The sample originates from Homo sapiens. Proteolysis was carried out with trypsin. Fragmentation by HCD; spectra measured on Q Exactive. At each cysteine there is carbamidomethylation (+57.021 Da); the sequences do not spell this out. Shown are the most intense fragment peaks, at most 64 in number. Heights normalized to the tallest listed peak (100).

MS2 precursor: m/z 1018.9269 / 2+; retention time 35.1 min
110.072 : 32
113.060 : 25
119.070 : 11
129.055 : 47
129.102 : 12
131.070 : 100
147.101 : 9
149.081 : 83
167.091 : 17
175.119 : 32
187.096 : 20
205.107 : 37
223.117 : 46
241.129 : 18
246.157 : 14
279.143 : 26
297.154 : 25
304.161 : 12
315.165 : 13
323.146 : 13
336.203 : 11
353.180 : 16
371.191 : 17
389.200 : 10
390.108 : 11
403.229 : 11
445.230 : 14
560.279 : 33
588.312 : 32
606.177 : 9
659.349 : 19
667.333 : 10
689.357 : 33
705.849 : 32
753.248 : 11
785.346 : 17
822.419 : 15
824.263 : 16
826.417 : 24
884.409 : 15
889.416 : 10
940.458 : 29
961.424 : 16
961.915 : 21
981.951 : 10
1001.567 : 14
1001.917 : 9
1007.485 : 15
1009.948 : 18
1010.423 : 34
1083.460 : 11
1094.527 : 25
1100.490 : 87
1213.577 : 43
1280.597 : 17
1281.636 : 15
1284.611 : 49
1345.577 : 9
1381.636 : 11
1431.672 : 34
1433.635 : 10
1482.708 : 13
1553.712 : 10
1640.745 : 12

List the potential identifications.
  N(deam)GGCSEFAICNHTGQVER: 0.95

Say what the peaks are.
175.119 -> y1+, 304.161 -> y2+, 403.229 -> y3+, 588.312 -> y5+, 689.357 -> y6+, 826.417 -> y7+, 940.458 -> y8+, 1100.490 -> y9+, 1213.577 -> y10+, 1284.611 -> y11+, 1431.672 -> y12+, 961.424 -> y17++, 390.108 -> b4+, 606.177 -> b6+, 753.248 -> b7+, 1083.460 -> y9-NH3+, 1010.423 -> precursor-NH3++, 110.072 -> imm H

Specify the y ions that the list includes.
y1, y2, y3, y5, y6, y7, y8, y9, y10, y11, y12 and y17.